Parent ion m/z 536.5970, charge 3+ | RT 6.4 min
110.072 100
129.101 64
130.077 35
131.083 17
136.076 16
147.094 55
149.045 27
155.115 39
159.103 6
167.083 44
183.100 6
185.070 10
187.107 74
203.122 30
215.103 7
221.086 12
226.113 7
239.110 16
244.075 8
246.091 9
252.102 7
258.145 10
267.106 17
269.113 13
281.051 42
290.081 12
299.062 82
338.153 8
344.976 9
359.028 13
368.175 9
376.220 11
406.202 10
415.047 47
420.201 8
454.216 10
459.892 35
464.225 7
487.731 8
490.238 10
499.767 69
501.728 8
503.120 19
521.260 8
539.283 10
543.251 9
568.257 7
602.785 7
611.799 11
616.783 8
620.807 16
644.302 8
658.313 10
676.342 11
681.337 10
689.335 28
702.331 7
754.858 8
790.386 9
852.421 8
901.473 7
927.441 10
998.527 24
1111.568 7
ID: VMHEALHNHYTQK
Probability correct: 99%
Chemical formula: C70H106N22O20S
Monoisotopic mass: 1606.7674 Da
Error: +1.1 ppm
Share of listed intensity explained: 34%
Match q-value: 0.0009
Neutral mass: 1606.769 Da
Peptide ends: one end was not made by the enzyme
Stretches of unproven order: T11-K13
Assigned peaks:
110.072 100 imm. H
129.101 64 y1-H2O
130.077 35 ?
131.083 17 ?
136.076 16 imm. Y
147.094 55 ?
149.045 27 ?
155.115 39 ?
159.103 6 ?
167.083 44 ?
183.100 6 ?
185.070 10 ?
187.107 74 ?
203.122 30 a2
215.103 7 ?
221.086 12 ?
226.113 7 ?
239.110 16 ?
244.075 8 ?
246.091 9 ?
252.102 7 ?
258.145 10 y2-NH3
267.106 17 ?
269.113 13 ?
281.051 42 ?
290.081 12 ?
299.062 82 ?
338.153 8 ?
344.976 9 ?
359.028 13 ?
368.175 9 b3
376.220 11 y3
406.202 10 ?
415.047 47 ?
420.201 8 ?
454.216 10 ?
459.892 35 y11 3+
464.225 7 y7 2+
487.731 8 ?
490.238 10 ?
499.767 69 ?
501.728 8 ?
503.120 19 ?
521.260 8 ?
539.283 10 y4
543.251 9 ?
568.257 7 b5
602.785 7 ?
611.799 11 y10-H2O 2+
616.783 8 b10 2+
620.807 16 y10 2+
644.302 8 ?
658.313 10 b11-H2O 2+
676.342 11 y5
681.337 10 b6
689.335 28 y11 2+
702.331 7 ?
754.858 8 y12 2+
790.386 9 y6
852.421 8 ?
901.473 7 ?
927.441 10 y7
998.527 24 ?
1111.568 7 y9

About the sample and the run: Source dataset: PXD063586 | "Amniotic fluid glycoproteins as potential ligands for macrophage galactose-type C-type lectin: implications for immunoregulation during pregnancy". The material is from Homo sapiens. Lectin (MGL, WFL, VVL) pull-down from amniotic fluid; TCEP reduction, MMTS alkylation, trypsin digestion; Evosep One with PepSep C18 column (44 or 88 min gradient); Orbitrap Exploris 480, positive mode, DDA top 40, HCD. Sample conditions: material: amniotic fluid. Protease: trypsin. Run on Orbitrap Exploris 480.